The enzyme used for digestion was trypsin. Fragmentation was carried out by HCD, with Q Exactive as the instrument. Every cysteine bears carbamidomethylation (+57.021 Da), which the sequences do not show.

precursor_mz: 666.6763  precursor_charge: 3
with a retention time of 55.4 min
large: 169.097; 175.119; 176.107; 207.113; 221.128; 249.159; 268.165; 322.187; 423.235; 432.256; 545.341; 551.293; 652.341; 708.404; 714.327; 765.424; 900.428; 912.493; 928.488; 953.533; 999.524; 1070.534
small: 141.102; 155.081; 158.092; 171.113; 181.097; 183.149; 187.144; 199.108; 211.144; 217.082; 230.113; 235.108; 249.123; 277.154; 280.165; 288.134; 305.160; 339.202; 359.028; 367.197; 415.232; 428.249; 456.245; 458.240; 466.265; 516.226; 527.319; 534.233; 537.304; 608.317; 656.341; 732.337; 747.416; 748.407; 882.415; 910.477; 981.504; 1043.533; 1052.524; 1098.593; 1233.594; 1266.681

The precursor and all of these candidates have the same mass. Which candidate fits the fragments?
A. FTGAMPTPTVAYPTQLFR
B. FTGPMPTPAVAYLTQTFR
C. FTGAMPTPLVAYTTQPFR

The answer is B. The b and y ion matches total 3 for A, 16 for B and 3 for C.

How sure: 99%
Peak labels:
765.424  y6
652.341  y5
928.488  y7
999.524  y8
551.293  y4
175.119  y1
900.428  b9
423.235  y3
169.097  internal-PA
221.128  a2
249.159  internal-YL-CO
1070.534  b11
322.187  y2
268.165  internal-PAV
714.327  b7-H2O
207.113  internal-AY-CO
882.415  b9-H2O
249.123  b2
732.337  b7
171.113  internal-AV
747.416  y6-H2O
367.197  internal-PTPA
339.202  internal-PAVA
230.113  internal-TQ
235.108  internal-AY
1266.681  y11
199.108  internal-PT
158.092  y1-NH3
155.081  internal-GP
1098.593  y9
466.265  internal-PTPAV
141.102  internal-PA-CO
1052.524  b11-H2O
537.304  internal-PTPAVA
277.154  internal-YL
288.134  b3-H2O
1233.594  b12
534.233  b5
910.477  y7-H2O
305.160  y2-NH3
516.226  b5-H2O
181.097  internal-PT-H2O
Probably co-isolated: VKADIPLSEMFGYIGSLR, 3+, precursor 666.02. Ions: y4 432.256, b5 527.319, y5 545.341, y6 708.404, y8 912.493, b9 953.533, y9 1043.533